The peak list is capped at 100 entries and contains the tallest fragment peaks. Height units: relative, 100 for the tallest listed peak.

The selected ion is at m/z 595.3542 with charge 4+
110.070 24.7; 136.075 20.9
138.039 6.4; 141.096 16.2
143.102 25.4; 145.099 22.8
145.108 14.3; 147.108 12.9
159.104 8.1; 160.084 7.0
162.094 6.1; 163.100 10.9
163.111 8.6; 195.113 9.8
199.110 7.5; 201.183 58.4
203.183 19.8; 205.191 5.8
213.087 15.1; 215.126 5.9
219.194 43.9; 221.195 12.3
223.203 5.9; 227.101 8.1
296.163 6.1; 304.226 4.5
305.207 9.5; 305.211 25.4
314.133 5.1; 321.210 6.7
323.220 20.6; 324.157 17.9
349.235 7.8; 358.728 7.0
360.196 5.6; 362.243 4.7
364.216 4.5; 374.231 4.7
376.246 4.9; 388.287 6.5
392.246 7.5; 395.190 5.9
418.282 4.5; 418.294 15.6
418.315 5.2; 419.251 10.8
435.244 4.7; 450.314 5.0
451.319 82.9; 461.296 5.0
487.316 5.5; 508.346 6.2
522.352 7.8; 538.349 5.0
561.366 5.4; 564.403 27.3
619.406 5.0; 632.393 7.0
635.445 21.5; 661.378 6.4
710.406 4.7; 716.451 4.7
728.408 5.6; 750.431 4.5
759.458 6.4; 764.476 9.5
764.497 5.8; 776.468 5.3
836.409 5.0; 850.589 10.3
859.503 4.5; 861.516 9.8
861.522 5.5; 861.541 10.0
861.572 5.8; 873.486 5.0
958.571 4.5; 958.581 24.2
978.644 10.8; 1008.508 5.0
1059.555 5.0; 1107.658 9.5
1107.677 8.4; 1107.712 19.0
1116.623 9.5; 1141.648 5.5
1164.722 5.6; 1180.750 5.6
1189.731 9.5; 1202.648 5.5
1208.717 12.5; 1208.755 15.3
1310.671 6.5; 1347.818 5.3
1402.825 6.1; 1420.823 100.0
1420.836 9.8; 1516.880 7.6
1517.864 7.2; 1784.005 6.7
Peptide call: [iTRAQ8plex]-LK[iTRAQ8plex]QETPDPPEALK[iTRAQ8plex] - 0.99
Modifications: an iTRAQ 8-plex tag on the N-terminus, an iTRAQ 8-plex tag on K2 and an iTRAQ 8-plex tag on K13
Elemental formula: C86[13C]21H180N25[15N]3O31
Calculated mass: 2377.3985 Da
Error: -4.5 ppm
Share of listed intensity explained: 37%
Interpreted peaks: 305.211 cleaved tag, 314.133 int TPD, 324.157 int PPE, 374.231 y4-17(2+), 395.190 int PPEA, 418.294 b1, 451.319 y1, 564.403 y2, 635.445 y3, 750.431 b8-18(2+), 759.458 b8(2+), 764.476 y4, 850.589 b2, 861.541 y5, 958.581 y6, 978.644 b3, 1107.712 b4, 1180.750 a5, 1208.755 b5, 1402.825 b7-18, 1420.823 b7, 1517.864 b8

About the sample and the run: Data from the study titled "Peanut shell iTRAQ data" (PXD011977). Sample organism: Arachis hypogaea. Experimental condition: run type: fraction series; material: shell; extract: high-pH reversed-phase peptide fraction; itraq channels: mixed treatment conditions. Cleaved with trypsin. These spectra were measured on TripleTOF 5600.